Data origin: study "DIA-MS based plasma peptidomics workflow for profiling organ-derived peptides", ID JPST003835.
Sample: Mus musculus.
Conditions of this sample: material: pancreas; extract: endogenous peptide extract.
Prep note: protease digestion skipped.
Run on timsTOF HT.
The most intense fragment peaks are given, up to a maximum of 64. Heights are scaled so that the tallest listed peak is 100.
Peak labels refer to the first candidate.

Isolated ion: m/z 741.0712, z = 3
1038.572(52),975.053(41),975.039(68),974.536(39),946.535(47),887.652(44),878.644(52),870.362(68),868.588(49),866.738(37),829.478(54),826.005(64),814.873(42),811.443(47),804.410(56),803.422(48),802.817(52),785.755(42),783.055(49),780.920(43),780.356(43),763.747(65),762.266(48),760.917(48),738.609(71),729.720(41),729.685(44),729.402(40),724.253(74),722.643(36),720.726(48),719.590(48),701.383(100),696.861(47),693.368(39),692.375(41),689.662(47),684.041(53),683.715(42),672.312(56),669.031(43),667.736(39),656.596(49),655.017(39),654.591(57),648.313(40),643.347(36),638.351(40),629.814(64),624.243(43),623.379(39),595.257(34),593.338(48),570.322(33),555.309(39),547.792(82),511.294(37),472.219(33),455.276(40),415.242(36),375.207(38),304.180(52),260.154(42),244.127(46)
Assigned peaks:
415.242 y7^2
547.792 b10^2
696.861 b13^2
701.383 y6
760.917 b14^2
811.443 b15^2
829.478 y7
974.536 y17^2
975.039 y17^2 M+1
Putative IDs: {"ATTGWGKTKYNALKTPDKLQ": 0.90}
Calculated monoisotopic mass: 2220.1903 Da | Error: +0.7 ppm | Share of listed intensity explained: 17% | Bonds covered: 5 of 19 | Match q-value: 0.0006 | Measured neutral mass: 2220.192 Da